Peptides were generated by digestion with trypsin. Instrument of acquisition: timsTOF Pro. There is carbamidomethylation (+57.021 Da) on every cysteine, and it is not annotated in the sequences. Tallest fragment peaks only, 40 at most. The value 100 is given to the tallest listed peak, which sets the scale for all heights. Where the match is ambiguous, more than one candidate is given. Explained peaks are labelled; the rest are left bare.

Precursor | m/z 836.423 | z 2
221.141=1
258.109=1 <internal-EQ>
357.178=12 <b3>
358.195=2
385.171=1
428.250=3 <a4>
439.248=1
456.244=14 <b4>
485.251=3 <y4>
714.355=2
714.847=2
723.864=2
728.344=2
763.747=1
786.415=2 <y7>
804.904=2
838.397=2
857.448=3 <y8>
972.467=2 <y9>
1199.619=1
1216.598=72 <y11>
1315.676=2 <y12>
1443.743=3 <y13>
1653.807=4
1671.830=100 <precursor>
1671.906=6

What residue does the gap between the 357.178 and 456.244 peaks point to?
The interval measures 99.066 and matches valine (V), residue mass 99.068.

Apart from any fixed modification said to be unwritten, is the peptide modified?
No, nothing to report.

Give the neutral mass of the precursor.
With 1.00728 as the proton mass, (m/z − 1.00728) × 2 = 1670.831 Da.

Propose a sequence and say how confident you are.
VEQVPFDASTLHSNK
Confidence: confident